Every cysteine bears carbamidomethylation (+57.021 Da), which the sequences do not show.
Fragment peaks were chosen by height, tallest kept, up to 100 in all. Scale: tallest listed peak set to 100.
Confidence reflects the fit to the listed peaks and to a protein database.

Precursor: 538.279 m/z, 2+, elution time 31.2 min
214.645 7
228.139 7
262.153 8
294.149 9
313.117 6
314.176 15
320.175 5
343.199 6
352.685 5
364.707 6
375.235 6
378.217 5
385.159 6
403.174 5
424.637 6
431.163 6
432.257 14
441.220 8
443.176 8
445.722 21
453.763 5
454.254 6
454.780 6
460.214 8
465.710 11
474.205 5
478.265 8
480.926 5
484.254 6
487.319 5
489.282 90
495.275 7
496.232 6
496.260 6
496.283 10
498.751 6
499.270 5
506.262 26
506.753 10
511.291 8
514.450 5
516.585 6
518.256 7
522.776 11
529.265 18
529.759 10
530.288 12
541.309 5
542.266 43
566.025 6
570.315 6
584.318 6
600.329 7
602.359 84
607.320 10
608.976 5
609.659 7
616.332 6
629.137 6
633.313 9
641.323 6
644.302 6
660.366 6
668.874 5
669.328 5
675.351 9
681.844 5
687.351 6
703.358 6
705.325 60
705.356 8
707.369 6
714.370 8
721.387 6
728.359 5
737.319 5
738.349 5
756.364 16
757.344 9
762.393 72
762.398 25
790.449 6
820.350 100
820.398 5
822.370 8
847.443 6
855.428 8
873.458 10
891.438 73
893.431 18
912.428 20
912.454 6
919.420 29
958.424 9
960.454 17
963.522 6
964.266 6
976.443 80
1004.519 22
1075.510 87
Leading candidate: ALECLGGISR 99%
Modifications: only the fixed ones | Chemical formula: C44H78N14O15S | Matched intensity: 28% | Stretches of unproven order: S9-R10
Explained peaks:
262.153  y2 +SR
375.235  y3 +I
432.257  y4 +G
489.282  y5 +G
602.359  y6 +L
762.393  y7 +C
891.438  y8 +E
1004.519  y9 +L
314.176  b3 +ALE
474.205  b4 +C
644.302  b6 +LG
529.759  precursor-NH3++

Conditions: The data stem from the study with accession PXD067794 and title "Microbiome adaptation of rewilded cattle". Taxon: Bos taurus. Recorded for this sample: material: feces; setting: rewilded free-ranging herd, forest and coastal foraging; extract: microbial cell protein, in-gel tryptic digest. Digestion protease: trypsin. Instrument of acquisition: timsTOF Pro.